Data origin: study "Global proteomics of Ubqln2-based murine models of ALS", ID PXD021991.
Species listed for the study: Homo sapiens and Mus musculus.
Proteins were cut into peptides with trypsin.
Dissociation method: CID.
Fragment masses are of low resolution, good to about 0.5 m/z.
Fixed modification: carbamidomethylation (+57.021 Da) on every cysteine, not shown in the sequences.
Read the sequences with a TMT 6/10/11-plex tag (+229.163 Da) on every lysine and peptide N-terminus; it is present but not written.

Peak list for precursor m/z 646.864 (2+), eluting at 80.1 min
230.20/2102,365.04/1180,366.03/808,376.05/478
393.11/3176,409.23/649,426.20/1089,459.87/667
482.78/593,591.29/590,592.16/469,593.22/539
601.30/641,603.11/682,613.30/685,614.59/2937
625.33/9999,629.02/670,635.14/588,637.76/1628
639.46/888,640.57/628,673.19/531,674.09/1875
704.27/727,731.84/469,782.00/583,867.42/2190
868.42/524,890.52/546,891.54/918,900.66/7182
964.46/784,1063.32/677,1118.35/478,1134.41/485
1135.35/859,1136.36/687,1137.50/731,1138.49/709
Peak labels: y4 at 426.20; y8 at 900.66; b1 +Y at 393.11; b3 +PT at 591.29; b4 +L at 704.27; b5 +Y at 867.42; b6 +P at 964.46; y4-17 at 409.23; a1 at 365.04; p-18^2 at 637.76; b5 iso1 at 868.42
Match: YPTLYPPGR
Estimated confidence: near certain
Elemental formula: C59[13C]4H94N13[15N]O15 | Theoretical neutral mass: 1291.7128 Da | Matched intensity: 37% | Protein match: Diacylglycerol lipase-beta (Daglb, Q91WC9) | Protein positions: 586-594 | Neutral mass: 1291.713 Da | Stretches of unproven order: P2-T3, P7-R9